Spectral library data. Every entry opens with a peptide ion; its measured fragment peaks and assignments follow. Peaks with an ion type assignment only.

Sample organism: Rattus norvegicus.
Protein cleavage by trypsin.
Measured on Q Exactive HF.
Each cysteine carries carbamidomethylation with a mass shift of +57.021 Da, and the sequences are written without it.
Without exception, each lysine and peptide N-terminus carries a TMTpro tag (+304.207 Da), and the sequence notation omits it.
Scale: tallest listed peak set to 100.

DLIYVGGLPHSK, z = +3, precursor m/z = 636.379
110.071 100 imm. H
136.076 34 imm. Y
207.124 12 int. PH-CO
235.119 28 int. PH
305.215 21 tag ion
420.241 18 b1+
451.320 60 y1+
520.343 9 y2-H2O+
533.326 42 b2+
538.352 76 y2+
618.417 8 a3+
646.410 83 b3+
657.402 13 y3-H2O+
675.411 53 y3+
685.396 13 b10++
754.453 16 y4-H2O+
772.464 76 y4+
781.483 7 a4+
809.474 74 b4+
908.542 25 b5+
965.564 16 b6+
999.594 12 y7+
1022.585 55 b7+
1107.675 9 a8+
1135.671 15 b8+
1261.722 7 y9+
Assignment confidence: 99%

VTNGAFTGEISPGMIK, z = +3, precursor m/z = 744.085
120.081 45 imm. F
155.082 14 int. PG
159.076 6 int. TG
187.071 5 int. GE
201.123 4 int. IS
231.113 5 int. FT-H2O
242.114 6 int. SPG
249.123 4 int. FT
286.122 11 int. PGM
288.119 10 int. TGE
305.215 7 tag ion
404.283 14 b1+
451.320 60 y1+
505.331 6 b2+
564.404 36 y2+
619.375 8 b3+
676.395 33 b4+
695.445 14 y3+
719.437 9 a5+
730.407 6 b5-NH3+
747.432 100 b5+
752.467 30 y4+
849.519 89 y5+
866.507 6 a6+
894.501 46 b6+
936.551 33 y6+
977.537 16 b7-H2O+
995.550 23 b7+
1034.558 16 b8-H2O+
1052.570 14 b8+
1153.617 6 a9+
1163.601 8 b9-H2O+
1181.613 41 b9+
1294.698 7 b10+
1363.720 4 b11-H2O+
1381.730 6 b11+
Assignment confidence: 99%

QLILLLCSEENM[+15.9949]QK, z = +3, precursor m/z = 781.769
305.215 13 tag ion
433.273 13 b1+
451.320 60 y1+
546.358 28 b2+
562.352 10 y2-NH3+
579.379 20 y2+
631.446 6 a3+
659.442 70 b3+
662.415 8 y3-CH4SO+
726.416 10 y3+
772.526 100 b4+
776.459 8 y4-CH4SO+
840.456 10 y4+
885.610 64 b5+
969.499 4 y5+
998.694 22 b6+
1121.573 5 y7-CH4SO+
Assignment confidence: 99%